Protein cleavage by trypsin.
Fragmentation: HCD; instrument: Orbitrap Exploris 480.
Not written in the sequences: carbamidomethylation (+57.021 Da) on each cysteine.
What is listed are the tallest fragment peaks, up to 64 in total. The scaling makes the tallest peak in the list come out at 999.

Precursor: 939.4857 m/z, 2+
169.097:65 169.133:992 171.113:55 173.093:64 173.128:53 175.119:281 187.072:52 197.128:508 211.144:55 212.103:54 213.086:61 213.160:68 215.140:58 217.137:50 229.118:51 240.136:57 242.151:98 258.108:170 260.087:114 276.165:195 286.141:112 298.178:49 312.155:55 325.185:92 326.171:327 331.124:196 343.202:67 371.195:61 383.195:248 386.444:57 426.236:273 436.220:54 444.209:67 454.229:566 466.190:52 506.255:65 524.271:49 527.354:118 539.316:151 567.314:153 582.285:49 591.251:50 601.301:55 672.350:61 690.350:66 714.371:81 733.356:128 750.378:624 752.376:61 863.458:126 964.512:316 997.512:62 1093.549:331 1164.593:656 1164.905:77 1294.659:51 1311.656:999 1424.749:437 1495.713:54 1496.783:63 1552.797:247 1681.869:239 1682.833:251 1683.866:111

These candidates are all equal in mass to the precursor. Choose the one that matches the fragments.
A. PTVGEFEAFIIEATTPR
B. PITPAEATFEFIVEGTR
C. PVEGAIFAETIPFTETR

C. b and y ion matches: 2 for A, 3 for B and 16 for C.

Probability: 99%
Fragment assignments:
175.119: y1 +R
276.165: y2 +T
506.255: y4 +TE
750.378: y6 +PF
863.458: y7 +I
964.512: y8 +T
1093.549: y9 +E
1164.593: y10 +A
1311.656: y11 +F
1424.749: y12 +I
1552.797: y14 +GA
197.128: b2 +PV
326.171: b3 +E
383.195: b4 +G
454.229: b5 +A
567.314: b6 +I
733.356: y6-NH3
436.220: b5-H2O
169.133: a2
298.178: a3
426.236: a5
539.316: a6
187.072: int EG
211.144: int IP
215.140: int TI
229.118: int VE
242.151: int GAI
258.108: int EGA
286.141: int VEG